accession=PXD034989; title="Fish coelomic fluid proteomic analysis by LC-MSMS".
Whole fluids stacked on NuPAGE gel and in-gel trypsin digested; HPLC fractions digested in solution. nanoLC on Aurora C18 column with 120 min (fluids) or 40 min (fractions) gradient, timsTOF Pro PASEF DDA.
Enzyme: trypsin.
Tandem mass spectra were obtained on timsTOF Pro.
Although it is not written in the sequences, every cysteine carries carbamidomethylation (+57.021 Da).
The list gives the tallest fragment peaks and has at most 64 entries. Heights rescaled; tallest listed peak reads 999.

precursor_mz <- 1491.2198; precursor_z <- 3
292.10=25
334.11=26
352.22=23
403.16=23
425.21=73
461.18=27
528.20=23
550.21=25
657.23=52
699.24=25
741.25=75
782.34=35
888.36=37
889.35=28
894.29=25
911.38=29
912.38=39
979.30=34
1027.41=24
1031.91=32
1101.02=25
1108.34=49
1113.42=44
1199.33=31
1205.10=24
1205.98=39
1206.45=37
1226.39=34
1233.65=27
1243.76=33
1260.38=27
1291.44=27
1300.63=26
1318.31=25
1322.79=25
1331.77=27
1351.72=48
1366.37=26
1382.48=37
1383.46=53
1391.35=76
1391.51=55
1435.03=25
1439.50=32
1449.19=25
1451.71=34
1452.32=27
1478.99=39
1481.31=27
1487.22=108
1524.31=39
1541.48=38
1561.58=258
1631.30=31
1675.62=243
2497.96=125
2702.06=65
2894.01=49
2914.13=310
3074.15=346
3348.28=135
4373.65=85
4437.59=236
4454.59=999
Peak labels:
y3 +SYR 425.21
y7 782.34
y8 +E 911.38
y13 1561.58
y14 +N 1675.62
y17^2+ +CQV 1031.91
y18^2+ +Y 1113.42
y20^2+ +GQ 1205.98
y21 +S 2497.96
y23 +GF 2702.06
y25 +PD 2914.13
y26 +C 3074.15
b24-17 2894.01
int. ECI 403.16
Rank 1: CVDEDDDFECICPDGFSGQYCQVNPDDCYEGDGQSYR
Estimated confidence: 90%
Modifications: only the fixed ones; Mass error: +1.7 ppm; Measured neutral mass: 4470.638 Da; Order taken from the database: C1-I11, P13-D14, G15-F16, G18-Q19, C21-V23, P25-Y29, G31-Q34, S35-R37